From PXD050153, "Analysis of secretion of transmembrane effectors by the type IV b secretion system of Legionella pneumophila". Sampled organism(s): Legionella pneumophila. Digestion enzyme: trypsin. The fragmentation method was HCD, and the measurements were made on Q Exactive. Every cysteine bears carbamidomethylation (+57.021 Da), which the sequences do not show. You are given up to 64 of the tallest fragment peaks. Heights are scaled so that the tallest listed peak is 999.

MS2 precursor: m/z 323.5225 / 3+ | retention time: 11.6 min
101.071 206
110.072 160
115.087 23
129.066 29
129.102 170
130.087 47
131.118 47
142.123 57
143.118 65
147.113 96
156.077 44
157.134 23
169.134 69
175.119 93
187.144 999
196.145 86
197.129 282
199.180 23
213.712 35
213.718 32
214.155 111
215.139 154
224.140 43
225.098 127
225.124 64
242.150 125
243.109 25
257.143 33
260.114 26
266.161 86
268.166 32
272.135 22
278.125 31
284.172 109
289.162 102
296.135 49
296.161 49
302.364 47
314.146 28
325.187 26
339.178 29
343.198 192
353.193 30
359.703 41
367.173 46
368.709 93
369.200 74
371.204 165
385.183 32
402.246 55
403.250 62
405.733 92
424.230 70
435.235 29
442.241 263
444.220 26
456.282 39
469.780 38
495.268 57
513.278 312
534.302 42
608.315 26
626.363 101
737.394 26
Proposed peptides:
1. TIQLAASHK	confident, 99%
Elemental formula: C42H73N13O13; Calculated mass: 967.5451 Da; Precursor error: +0.6 ppm; Intensity explained: 74%; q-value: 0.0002; Neutral mass: 967.546 Da
Peak assignments: 147.113 = y1, 284.172 = y2, 371.204 = y3, 442.241 = y4, 513.278 = y5, 257.143 = y5++, 626.363 = y6, 215.139 = b2, 343.198 = b3, 456.282 = b4, 129.102 = y1-H2O, 130.087 = y1-NH3, 266.161 = y2-H2O, 353.193 = y3-H2O, 424.230 = y4-H2O, 495.268 = y5-H2O, 737.394 = y7-NH3, 368.709 = y7-H2O++, 369.200 = y7-NH3++, 197.129 = b2-H2O, 325.187 = b3-H2O, 187.144 = a2, 214.155 = int(IQ-CO), 225.098 = int(SH), 242.150 = int(IQ), 278.125 = int(ASH-H2O), 296.135 = int(ASH), 367.173 = int(AASH), 101.071 = imm(Q), 110.072 = imm(H)